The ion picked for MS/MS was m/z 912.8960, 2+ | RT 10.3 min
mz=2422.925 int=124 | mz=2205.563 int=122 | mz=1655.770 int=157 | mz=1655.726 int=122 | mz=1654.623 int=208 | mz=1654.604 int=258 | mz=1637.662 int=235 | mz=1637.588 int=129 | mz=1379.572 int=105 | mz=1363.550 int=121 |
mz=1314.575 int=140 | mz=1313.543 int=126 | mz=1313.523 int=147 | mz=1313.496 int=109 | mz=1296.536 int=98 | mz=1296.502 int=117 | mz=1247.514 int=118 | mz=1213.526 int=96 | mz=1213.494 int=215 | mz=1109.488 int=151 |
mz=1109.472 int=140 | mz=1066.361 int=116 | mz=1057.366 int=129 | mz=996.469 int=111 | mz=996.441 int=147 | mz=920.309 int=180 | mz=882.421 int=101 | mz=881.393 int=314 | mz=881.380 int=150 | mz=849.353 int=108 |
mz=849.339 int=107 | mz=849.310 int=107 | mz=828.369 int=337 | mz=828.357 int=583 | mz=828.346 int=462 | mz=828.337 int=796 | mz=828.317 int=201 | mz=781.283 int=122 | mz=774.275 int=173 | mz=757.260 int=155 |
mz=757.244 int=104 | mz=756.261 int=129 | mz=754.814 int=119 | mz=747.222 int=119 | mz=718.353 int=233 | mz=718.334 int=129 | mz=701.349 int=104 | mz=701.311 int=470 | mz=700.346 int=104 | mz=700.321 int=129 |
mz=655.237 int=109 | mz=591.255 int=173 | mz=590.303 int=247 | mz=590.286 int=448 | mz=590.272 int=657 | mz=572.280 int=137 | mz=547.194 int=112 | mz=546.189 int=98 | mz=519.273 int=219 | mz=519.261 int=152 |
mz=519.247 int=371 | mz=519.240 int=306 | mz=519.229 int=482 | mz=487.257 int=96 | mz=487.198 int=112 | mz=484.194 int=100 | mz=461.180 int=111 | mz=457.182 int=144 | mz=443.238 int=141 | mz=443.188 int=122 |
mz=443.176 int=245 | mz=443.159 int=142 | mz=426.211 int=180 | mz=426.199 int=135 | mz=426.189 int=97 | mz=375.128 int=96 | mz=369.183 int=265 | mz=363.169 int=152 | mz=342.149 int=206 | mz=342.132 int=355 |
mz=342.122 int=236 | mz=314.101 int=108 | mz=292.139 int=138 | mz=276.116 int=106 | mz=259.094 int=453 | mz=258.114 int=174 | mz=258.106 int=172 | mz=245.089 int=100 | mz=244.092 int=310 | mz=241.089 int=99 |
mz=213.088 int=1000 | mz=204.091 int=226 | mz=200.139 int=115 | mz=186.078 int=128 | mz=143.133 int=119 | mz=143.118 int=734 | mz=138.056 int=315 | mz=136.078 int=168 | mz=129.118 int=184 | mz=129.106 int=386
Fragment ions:
mz,ion
136.078,imm Y
143.118,a2+
258.106,y2-H2O+
259.094,y2-NH3+
276.116,y2+
342.132,PDE internal
363.169,YQA internal
443.176,PDET internal
519.240,y4+
546.189,PDETC internal
572.280,y5-H2O+
590.272,y5+
700.321,y6-H2O+
701.311,y6-NH3+
718.334,y6+
881.393,y7+
1109.488,y9+
1296.502,y11-NH3+
1313.543,y11+
1637.662,y14-NH3+
1654.623,y14+
Top hit: GIPDETCNNYQAKDQE - 0.99
Mods: none | Explained intensity: 27% | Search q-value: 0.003 | Organism: Homo sapiens | Precursor neutral mass: 1823.777 Da | Order not shown by the fragments: G1-I2, P3-E5, T6-C7, K13-D14, Q15-E16

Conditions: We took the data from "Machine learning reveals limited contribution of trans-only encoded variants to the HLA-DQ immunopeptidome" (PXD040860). The specimen is from Homo sapiens. Experimental condition: run type: fraction series; strain: IHW09060; material: HLA-homozygous B lymphoblastoid cells; medium: RPMI with 15% fetal bovine serum and sodium pyruvate; extract: HLA-DQ-bound peptides (SPVL3 antibody affinity eluate); fraction: RP-HPLC fraction 17. The peptides went into the measurement without being digested by a protease. The data come from TripleTOF 5600.